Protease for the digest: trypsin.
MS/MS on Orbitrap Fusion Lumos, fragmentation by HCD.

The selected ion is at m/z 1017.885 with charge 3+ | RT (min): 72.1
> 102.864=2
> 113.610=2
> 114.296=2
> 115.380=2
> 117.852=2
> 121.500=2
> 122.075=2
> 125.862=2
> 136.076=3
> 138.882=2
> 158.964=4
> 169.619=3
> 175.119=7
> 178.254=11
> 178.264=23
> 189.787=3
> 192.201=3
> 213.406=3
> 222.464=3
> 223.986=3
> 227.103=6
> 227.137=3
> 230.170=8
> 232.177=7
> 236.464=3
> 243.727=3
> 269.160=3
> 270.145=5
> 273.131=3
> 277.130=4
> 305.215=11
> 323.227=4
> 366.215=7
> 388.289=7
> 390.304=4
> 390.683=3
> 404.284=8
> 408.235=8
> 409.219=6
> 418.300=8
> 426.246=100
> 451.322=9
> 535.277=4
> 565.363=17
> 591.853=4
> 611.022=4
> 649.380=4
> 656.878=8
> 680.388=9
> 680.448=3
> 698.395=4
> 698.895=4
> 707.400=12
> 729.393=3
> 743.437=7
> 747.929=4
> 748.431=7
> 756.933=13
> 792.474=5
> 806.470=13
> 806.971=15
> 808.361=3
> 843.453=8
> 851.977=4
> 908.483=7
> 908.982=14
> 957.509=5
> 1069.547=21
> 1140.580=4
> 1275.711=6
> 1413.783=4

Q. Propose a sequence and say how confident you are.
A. (+304.21)-VSK(+304.21)EEMTVVWNAPEYDGGK(+304.21)
Confidence in the match: very strong

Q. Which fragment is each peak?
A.
* 1069.547 = y7
* 565.363 = y3
* 806.971 = b9^2 isotope
* 806.470 = b9^2
* 756.933 = b8^2
* 707.400 = b7^2
* 305.215 = cleaved tag
* 680.388 = y4
* 451.322 = y1
* 843.453 = y5
* 404.284 = b1
* 656.878 = b6^2
* 748.431 = b8-H2O^2 isotope
* 1413.783 = b7
* 747.929 = b8-H2O^2
* 649.380 = int(SK(+304.21)E)
* 535.277 = y7^2
* 698.895 = b7-NH3^2
* 1140.580 = y8
* 698.395 = b7-H2O^2
* 136.076 = imm. Y